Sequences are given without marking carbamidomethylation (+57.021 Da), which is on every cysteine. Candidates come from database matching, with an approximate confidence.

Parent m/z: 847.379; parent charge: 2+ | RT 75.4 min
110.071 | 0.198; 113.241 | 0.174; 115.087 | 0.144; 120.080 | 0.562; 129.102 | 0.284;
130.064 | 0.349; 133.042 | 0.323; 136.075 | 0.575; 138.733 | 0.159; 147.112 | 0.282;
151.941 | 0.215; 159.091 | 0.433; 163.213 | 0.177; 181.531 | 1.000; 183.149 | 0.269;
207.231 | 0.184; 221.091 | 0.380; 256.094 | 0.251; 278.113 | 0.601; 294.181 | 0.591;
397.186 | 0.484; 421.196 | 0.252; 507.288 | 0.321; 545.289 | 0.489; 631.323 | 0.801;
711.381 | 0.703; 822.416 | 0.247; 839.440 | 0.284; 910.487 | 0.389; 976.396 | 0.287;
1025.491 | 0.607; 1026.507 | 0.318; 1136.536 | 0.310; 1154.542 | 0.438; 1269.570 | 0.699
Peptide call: YGGFDEDAQGFNVFK (0.99)
Chemical formula: C78H104N18O25; Monoisotopic mass: 1692.7420 Da; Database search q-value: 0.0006; Order not shown by the fragments: Y1-G2, G10-F11, N12-V13
What each peak is: 711.381 = y6, 1269.570 = y11, 1025.491 = y9, 278.113 = b3, 294.181 = y2, 136.075 = Imm-Y, 120.080 = Imm-F, 1154.542 = y10, 910.487 = y8, 221.091 = b2, 507.288 = y4, 1136.536 = y10-H2O, 129.102 = y1-H2O, 839.440 = y7, 147.112 = y1, 822.416 = y7-NH3

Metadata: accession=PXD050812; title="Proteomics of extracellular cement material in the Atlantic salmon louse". The biological material was derived from Lepeophtheirus salmonis. The study characterises major vault protein paralogues in the salmon louse and their expression across tissues. A single gel band at about 100 kDa from cement of adult female lice was analysed by proteomics to identify the protein. Digested with trypsin. Measured on Orbitrap Eclipse (HCD).